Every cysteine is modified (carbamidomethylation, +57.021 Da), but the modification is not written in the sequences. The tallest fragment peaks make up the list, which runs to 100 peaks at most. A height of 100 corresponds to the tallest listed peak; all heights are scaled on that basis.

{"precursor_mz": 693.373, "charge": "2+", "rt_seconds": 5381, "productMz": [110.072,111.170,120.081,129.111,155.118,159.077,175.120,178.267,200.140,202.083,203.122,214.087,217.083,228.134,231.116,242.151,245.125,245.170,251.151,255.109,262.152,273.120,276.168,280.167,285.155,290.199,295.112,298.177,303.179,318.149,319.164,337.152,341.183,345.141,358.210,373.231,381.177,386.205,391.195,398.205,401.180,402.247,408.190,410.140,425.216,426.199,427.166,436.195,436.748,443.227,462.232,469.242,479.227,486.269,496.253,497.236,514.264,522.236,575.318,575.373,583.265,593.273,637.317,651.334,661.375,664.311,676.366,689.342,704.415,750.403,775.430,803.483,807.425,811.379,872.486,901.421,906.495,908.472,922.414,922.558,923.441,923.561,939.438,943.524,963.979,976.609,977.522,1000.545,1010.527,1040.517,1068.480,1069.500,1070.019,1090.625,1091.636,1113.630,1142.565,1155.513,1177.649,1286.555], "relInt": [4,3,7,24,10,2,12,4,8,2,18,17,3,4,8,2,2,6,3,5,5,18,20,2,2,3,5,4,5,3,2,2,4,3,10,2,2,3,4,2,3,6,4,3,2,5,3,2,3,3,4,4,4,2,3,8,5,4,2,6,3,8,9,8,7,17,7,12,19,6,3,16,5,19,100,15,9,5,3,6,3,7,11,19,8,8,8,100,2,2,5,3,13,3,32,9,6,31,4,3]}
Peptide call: ASNIGAPVTLAESR, very strong, 99%
Chemical formula: C58H100N18O21; Calculated monoisotopic mass: 1384.7310 Da; Intensity explained: 40%; Bonds covered: 12 of 13; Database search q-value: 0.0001; From protein: Septum site-determining protein MinD (minD, Q2JZU3); Position in protein: 218-231; Taxon: Rhizobium etli; Residues the ladder does not order: A1-S2
Peak annotations: b2 = 159.077; y1 = 175.120; int IGA = 242.151; a3 = 245.125; b3-H2O = 255.109; y2 = 262.152; b3 = 273.120; int PVT-H2O = 280.167; int NIG = 285.155; int PVT = 298.177; a4 = 358.210; b4 = 386.205; y3 = 391.195; b5-H2O = 425.216; b5-NH3 = 426.199; y8²⁺ = 436.748; b5 = 443.227; y4 = 462.232; a6 = 486.269; b6-H2O = 496.253; b6-NH3 = 497.236; b6 = 514.264; y5 = 575.318; y6 = 676.366; y7 = 775.430; y8 = 872.486; y9 = 943.524; y10 = 1000.545; y11 = 1113.630

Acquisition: This sample is of Rhizobium etli CFN 42 origin. Sample conditions: strain: CFN42; material: free-living cells; setting: free-living culture; time: 6 h growth; medium: minimal medium with ammonium chloride and succinate. Protein cleavage by trypsin. The spectra come from LTQ, and fragmentation was by HCD.